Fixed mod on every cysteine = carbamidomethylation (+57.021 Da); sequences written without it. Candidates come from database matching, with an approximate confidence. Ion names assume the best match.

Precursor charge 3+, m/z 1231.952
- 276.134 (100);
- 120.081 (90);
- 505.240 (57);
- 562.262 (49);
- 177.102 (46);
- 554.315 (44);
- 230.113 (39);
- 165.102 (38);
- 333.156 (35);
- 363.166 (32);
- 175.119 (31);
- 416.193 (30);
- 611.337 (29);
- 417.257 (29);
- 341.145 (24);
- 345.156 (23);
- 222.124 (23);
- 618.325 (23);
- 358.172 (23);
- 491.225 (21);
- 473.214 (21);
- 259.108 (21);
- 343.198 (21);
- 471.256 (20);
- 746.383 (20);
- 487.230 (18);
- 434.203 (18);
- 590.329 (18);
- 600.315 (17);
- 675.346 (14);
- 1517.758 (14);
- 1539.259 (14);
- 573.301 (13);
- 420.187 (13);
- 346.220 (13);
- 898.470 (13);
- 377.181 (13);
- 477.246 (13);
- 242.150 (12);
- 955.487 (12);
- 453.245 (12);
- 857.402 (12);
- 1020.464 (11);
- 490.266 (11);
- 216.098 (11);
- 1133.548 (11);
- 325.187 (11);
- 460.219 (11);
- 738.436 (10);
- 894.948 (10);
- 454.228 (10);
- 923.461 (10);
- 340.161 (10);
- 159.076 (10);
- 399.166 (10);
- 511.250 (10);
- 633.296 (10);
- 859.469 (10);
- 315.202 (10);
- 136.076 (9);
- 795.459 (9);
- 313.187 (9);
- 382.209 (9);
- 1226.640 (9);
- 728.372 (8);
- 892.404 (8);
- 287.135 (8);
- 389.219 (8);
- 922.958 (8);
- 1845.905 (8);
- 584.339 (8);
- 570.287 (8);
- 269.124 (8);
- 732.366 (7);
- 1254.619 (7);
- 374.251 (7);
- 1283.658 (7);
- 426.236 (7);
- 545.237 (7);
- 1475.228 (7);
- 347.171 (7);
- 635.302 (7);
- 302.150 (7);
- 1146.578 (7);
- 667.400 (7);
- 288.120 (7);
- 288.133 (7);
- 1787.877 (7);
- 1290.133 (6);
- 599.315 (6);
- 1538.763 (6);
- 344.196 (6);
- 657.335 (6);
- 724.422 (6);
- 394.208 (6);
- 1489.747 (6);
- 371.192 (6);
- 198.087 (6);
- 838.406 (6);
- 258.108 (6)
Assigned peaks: 1538.763 is y(28)(2+); 276.134 is b(2) +FQ; 363.166 is b(3) +S; 434.203 is b(4) +A; 505.240 is b(5) +A; 618.325 is b(6) +I; 675.346 is b(7) +G; 746.383 is b(8) +A; 859.469 is b(9) +L; 259.108 is b(2)-17; 345.156 is b(3)-18; 416.193 is b(4)-18; 487.230 is b(5)-18; 600.315 is b(6)-18; 657.335 is b(7)-18; 728.372 is b(8)-18; 477.246 is a(5); 590.329 is a(6); 230.113 is internal SAA; 242.150 is internal AIG; 269.124 is internal QSA-18; 287.135 is internal QSA; 288.120 is internal EAS; 313.187 is internal ALQ; 343.198 is internal SAAI; 358.172 is internal QSAA; 371.192 is internal LQE; 120.081 is F immonium; 136.076 is Y immonium; 1539.259 is y(28)(2+)+i
Proposed peptide: FQSAAIGALQEASEAYLVGLFEDTN[Deamidated]LCAIHAKRV
Confidence: likely, 70%
Other candidates: FQSAAIGALQ[Deamidated]EASEAYLVGLFEDTNLCAIHAKRV (unlikely, 10%); FQSAAIGALQEASEAYLVQLFEDTNLCAIHARR selected as M+1 (unlikely, 10%)
Precursor neutral mass: 3692.834 Da

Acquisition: Origin (species): Homo sapiens. Peptide fragmentation: HCD.